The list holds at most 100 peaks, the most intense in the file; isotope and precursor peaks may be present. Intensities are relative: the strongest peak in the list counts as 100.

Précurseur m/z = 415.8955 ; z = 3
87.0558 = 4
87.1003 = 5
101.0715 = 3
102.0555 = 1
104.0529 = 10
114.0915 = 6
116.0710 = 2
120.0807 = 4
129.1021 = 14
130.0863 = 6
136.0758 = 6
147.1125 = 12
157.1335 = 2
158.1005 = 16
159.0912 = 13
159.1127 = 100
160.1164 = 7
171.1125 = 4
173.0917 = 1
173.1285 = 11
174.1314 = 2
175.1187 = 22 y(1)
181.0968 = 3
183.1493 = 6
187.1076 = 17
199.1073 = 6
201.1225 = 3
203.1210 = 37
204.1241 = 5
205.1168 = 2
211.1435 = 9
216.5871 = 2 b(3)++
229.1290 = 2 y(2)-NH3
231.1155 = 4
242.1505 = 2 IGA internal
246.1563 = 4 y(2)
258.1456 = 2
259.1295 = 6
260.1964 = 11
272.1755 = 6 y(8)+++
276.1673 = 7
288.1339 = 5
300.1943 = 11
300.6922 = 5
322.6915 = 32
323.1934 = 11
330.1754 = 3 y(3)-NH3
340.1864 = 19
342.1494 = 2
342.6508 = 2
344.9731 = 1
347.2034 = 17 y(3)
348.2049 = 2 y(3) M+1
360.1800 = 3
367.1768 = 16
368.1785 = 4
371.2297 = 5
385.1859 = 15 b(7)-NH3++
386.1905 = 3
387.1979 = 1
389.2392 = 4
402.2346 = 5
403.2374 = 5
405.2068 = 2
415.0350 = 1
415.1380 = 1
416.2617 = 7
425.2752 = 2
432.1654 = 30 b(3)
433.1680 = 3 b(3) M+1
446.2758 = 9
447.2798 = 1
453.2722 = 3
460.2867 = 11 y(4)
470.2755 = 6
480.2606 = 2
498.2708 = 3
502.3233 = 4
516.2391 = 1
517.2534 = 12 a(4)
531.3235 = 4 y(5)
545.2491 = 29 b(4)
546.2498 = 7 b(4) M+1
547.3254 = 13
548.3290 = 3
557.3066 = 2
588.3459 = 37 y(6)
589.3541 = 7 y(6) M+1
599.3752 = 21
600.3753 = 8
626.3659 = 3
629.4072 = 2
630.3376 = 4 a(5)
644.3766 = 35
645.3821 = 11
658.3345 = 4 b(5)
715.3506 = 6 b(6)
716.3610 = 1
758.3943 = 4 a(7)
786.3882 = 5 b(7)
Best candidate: C[Carbamidomethyl]RDIIGALTAR
Certainty: 99%
Mods: carbamidomethylation on C1 | Calculated monoisotopic mass: 1244.6659 Da | Error: -1.0 ppm | Explained intensity: 28% | Cleavages seen: 8 of 10 | Measured neutral mass: 1244.665 Da

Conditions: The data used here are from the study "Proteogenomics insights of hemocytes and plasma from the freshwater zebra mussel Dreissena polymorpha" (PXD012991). Sampled organism(s): Dreissena polymorpha. Proteolysis was carried out with trypsin. Acquisition instrument: Q Exactive.